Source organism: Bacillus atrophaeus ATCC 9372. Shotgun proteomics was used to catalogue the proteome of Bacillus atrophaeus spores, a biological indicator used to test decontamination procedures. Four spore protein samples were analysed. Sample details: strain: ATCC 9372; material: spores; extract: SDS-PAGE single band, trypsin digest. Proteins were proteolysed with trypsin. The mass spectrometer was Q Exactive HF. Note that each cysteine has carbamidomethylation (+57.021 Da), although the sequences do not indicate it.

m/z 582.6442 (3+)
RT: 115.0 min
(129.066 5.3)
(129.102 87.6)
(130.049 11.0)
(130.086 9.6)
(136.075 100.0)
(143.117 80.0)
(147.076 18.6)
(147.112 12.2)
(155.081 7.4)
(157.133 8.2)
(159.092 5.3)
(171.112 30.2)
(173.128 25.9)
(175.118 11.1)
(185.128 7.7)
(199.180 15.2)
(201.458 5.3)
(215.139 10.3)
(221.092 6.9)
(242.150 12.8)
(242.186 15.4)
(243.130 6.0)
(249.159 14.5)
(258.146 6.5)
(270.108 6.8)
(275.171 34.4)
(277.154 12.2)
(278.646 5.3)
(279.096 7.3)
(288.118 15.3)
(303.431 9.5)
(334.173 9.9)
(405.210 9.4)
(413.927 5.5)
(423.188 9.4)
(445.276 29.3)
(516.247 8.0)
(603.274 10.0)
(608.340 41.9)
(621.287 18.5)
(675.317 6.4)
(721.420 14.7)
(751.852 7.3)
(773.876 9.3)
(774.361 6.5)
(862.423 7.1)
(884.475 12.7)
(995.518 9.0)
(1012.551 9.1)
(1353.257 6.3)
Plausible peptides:
1) GIATDYIQYLYGLKQ (very strong)
PTMs: none
Molecular formula: C82H124N18O24
Theoretical neutral mass: 1744.9036 Da
Error: +4.1 ppm
Explained intensity: 66%
Backbone bonds with an ion: 10 of 14
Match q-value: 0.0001
Source protein: Damage-inducible protein DinB (BATR1942_03055, A0ABM5LUS4)
Organism: Bacillus atrophaeus
Precursor neutral mass: 1744.911 Da
Residues the ladder does not order: G1-I2, T4-Y6, G12-L13
Peak labels: 136.08 is imm. Y, 143.12 is a2, 608.34 is y5, 275.17 is y2, 171.11 is b2, 445.28 is y4, 147.08 is y1, 621.29 is b6, 242.19 is internal-LK, 288.12 is internal-ATD, 721.42 is y6, 249.16 is internal-YI-CO, 242.15 is b3, 277.15 is internal-YI, 130.05 is y1-NH3, 603.27 is b6-H2O, 334.17 is internal-LYG, 405.21 is internal-YIQ, 1012.55 is y8, 995.52 is y8-NH3, 157.13 is internal-IA-CO, 185.13 is internal-IA, 279.10 is internal-DY, 862.42 is b8, 221.09 is internal-YG, 270.11 is internal-ATD-H2O, 258.15 is y2-NH3, 129.07 is y1-H2O